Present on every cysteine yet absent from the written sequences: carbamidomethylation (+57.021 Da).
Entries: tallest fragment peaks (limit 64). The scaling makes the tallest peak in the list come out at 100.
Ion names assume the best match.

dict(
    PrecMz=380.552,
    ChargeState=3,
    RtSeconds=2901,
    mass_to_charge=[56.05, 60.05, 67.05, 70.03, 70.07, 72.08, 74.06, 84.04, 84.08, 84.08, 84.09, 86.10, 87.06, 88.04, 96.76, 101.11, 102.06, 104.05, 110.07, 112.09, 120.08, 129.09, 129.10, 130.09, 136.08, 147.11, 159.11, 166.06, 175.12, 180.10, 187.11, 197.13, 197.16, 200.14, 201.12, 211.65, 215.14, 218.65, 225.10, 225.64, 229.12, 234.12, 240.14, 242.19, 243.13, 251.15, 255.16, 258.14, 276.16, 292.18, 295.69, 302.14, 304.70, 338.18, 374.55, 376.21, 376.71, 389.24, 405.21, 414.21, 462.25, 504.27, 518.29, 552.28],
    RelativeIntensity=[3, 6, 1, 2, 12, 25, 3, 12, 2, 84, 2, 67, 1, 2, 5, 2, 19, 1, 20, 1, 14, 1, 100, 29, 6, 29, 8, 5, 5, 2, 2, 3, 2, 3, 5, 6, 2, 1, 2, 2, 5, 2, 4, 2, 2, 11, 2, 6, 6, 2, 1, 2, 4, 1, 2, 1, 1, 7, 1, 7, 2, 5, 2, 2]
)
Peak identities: 129.10 -> y1-H2O+; 84.08 -> Imm-K-NH3; 86.10 -> Imm-L/I; 147.11 -> y1+; 130.09 -> y1-NH3+; 72.08 -> Imm-V; 110.07 -> Imm-H; 102.06 -> Imm-E; 84.04 -> Imm-E-H2O; 389.24 -> y3+; 414.21 -> y7++; 276.16 -> y2+; 258.14 -> y2-H2O+; 60.05 -> Imm-S; 504.27 -> y4+; 74.06 -> y1++; 200.14 -> b2+; 101.11 -> Imm-K; 225.64 -> b4++; 462.25 -> y8-NH3++; 302.14 -> internal SVD; 374.55 -> precursor-H2O+++; 88.04 -> Imm-D; 338.18 -> internal LHS; 405.21 -> y7-H2O++; 376.21 -> b7++
Match: AKLHSVDLEK [99%]
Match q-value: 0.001 | Source protein: Aspartate--tRNA ligase, cytoplasmic (TRIADDRAFT_56497, B3RYB0) | Residues: 476-485 | Measured neutral mass: 1138.634 Da | Residues whose order the peaks leave open: A1-K2, S5-V6

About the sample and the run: Sample from Trichoplax sp. H2. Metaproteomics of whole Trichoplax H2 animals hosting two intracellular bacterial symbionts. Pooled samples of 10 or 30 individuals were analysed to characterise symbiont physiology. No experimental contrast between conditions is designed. The sample: material: whole animals. Digest: trypsin. These are HCD spectra acquired on Q Exactive.